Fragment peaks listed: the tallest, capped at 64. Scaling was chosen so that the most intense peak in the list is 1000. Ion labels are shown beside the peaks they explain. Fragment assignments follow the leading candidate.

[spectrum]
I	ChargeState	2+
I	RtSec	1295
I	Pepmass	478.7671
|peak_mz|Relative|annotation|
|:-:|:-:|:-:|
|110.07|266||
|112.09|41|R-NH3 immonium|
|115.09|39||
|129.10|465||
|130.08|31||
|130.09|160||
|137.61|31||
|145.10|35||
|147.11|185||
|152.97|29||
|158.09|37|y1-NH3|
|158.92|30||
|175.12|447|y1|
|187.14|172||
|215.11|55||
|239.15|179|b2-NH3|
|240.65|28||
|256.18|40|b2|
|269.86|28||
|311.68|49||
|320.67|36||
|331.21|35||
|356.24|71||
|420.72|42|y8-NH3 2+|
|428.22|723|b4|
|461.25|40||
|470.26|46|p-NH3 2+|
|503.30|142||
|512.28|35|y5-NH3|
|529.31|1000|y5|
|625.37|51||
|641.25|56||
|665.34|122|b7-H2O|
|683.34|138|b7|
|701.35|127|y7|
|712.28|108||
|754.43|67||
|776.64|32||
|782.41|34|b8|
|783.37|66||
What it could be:
* VRGDPASVR - 0.95
Mods: none
Elemental formula: C39H69N15O13
Intensity explained: 57%
Backbone bonds with an ion: 4 of 8
Taxon: Homo sapiens

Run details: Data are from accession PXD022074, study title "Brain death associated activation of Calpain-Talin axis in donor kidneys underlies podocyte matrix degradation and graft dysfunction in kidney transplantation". The specimen is from Homo sapiens. Peptides were generated by digestion with trypsin. MS instrument: Q Exactive HF.